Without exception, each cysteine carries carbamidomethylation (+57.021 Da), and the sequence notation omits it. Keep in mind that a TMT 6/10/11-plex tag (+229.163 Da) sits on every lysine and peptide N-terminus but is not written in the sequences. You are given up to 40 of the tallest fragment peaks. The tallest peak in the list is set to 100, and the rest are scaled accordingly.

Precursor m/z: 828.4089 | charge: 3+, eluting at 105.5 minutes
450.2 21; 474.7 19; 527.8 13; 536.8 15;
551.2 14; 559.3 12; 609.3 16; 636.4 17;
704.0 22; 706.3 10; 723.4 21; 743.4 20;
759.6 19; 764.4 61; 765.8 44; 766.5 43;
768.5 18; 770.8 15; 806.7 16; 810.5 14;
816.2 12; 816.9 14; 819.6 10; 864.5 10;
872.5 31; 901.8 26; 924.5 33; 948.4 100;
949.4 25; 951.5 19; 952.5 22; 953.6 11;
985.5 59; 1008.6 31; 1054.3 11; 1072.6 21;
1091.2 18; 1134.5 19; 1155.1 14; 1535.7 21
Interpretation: NGASALEISYNGEPQSWFQR
Probability correct: 99%
Modified residues: only the fixed ones
Formula: C107[13C]4H164N29[15N]O35
Calculated monoisotopic mass: 2482.2080 Da
Precursor mass error: -1.3 ppm
Backbone bonds with an ion: 14 of 19
Protein match: DNA (cytosine-5)-methyltransferase 1 (DNMT1, P26358)
Protein positions: 1379-1398
Taxon: Homo sapiens
Measured neutral mass: 2482.205 Da
Order not shown by the fragments: N1-S4, A5-L6, Y10-N11
Peak labels: 450.2 y3 | 636.4 y4 | 723.4 y5 | 948.4 y7 | 474.7 y7 2+ | 1134.5 y9 | 806.7 y13 2+ | 559.3 b4 | 743.4 b6 | 872.5 b7 | 985.5 b8 | 1072.6 b9 | 536.8 b9 2+ | 704.0 b12 2+ | 1535.7 b13 | 768.5 b13 2+ | 816.9 b14 2+ | 924.5 b16 2+ | 1091.2 b18 2+ | 1155.1 b19 2+ | 609.3 b10-H2O 2+ | 759.6 b13-H2O 2+ | 1008.6 b17-H2O 2+ | 706.3 y11 2+ or y5-NH3 | 949.4 y7 iso1

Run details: The sample was prepared from Homo sapiens. Protein cleavage by trypsin. Run on Orbitrap Fusion Lumos, fragmented with CID. Fragment masses are of low resolution, good to about 0.5 m/z.